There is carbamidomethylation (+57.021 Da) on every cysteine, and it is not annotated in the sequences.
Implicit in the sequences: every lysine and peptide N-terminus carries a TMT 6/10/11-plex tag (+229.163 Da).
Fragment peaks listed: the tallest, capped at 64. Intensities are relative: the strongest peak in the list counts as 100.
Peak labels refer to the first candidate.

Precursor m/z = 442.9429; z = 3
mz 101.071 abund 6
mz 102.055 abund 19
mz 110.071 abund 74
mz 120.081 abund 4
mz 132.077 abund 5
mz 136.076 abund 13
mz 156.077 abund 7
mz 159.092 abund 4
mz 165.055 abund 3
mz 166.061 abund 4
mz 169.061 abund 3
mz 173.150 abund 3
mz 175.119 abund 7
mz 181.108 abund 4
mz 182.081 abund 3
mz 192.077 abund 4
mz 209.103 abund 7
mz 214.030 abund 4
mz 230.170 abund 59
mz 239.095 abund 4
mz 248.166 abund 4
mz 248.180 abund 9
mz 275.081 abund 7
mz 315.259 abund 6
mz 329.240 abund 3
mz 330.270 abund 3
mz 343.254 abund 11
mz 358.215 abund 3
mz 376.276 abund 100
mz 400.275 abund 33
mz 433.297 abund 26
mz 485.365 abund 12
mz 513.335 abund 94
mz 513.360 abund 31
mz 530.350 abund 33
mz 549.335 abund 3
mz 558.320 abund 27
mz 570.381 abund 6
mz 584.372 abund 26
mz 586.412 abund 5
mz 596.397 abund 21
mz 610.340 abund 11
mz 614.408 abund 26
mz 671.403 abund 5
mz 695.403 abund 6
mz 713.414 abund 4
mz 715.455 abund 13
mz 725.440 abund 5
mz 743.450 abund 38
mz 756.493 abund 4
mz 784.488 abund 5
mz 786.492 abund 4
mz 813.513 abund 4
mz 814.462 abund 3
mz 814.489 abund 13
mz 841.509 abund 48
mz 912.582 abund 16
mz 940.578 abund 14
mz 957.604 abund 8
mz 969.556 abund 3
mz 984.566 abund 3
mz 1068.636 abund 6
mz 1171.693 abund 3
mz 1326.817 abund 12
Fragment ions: y1+ +K at 376.276 | y2+ +H at 513.335 | y3+ +A at 584.372 | y4+ +E at 713.414 | y5+ +T at 814.462 | y7+ +GL at 984.566 | b1+ +L at 343.254 | b2+ +G at 400.275 | b3+ +L at 513.360 | b4+ +T at 614.408 | b5+ +E at 743.450 | b6+ +A at 814.489 | y4-H2O+ at 695.403 | b4-H2O+ at 596.397 | b5-H2O+ at 725.440 | a1+ at 315.259 | a3+ at 485.365 | a4+ at 586.412 | a5+ at 715.455 | a6+ at 786.492 | precursor+ at 1326.817 | int AH-CO at 181.108 | int AH at 209.103 | imm(E) at 102.055 | imm(H) at 110.071 | tag ion at 230.170
Suggested sequence: LGLTEAHK - firm
Elemental formula: C54[13C]8H105N13[15N]2O16 | Theoretical neutral mass: 1325.8073 Da | Matched intensity: 66% | Backbone bonds with an ion: 7 of 7 | From protein: Phostensin (PPP1R18, Q6NYC8) | Order not shown by the fragments: none

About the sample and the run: Sample from Homo sapiens. Sample details: material: esophageal biopsy; multiplexed: Barrett's esophagus, paired adjacent normal and non-Barrett's control biopsies. Digestion of the proteins employed trypsin. Tandem mass spectra were obtained on Q Exactive HF-X. Note that fragments of known charge are reported as if singly charged.